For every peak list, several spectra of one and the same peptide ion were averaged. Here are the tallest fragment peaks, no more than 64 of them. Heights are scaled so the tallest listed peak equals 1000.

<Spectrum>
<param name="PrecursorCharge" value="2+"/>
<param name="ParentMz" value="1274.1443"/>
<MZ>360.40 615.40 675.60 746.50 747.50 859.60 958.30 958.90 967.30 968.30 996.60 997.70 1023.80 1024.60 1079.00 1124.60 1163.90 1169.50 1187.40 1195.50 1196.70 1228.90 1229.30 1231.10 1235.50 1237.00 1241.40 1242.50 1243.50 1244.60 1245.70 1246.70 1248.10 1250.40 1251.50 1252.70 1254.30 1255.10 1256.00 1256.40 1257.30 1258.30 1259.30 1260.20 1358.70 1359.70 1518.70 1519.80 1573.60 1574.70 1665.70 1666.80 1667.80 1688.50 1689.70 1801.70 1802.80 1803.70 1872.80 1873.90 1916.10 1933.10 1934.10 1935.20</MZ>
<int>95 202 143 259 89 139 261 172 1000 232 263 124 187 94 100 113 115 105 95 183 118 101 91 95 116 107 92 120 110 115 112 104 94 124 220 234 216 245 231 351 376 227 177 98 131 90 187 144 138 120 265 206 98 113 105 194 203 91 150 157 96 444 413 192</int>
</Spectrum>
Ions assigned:
m/z 360.40: y3+ +GKR
m/z 675.60: y6+ +SID
m/z 746.50: y7+ +A
m/z 859.60: y8+ +I
m/z 996.60: y9+ +H
m/z 1124.60: y10+ +Q
m/z 1195.50: y11+ +A
m/z 1358.70: y12+ +Y
m/z 1518.70: y13+ +C[+57.0215]
m/z 1665.70: y14+ +F
m/z 1933.10: y17+ +PGL
m/z 967.30: y17++
m/z 1023.80: y18++ +L
m/z 615.40: b5+
m/z 1801.70: b15+
m/z 1872.80: b16+ +A
m/z 747.50: y7+ iso1
m/z 997.70: y9+ iso1
m/z 1196.70: y11+ iso1
m/z 1359.70: y12+ iso1
m/z 1519.80: y13+ iso1
m/z 1666.80: y14+ iso1
m/z 1802.80: b15+ iso1
m/z 1873.90: b16+ iso1
m/z 1934.10: y17+ iso1
Likeliest peptide: Q[-17.0265]VYQLPGLFC[+57.0215]YAQHIASIDGKR (prob. 0.99)
PTMs: cyclisation to pyroglutamate on Q1 and carbamidomethylation on C10
Elemental formula: C116H175N31O32S
Bonds covered: 12 of 21

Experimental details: The sample was prepared from Rattus norvegicus. Fragmentation: CID. The fragment scans are low resolution (about ±0.5 m/z).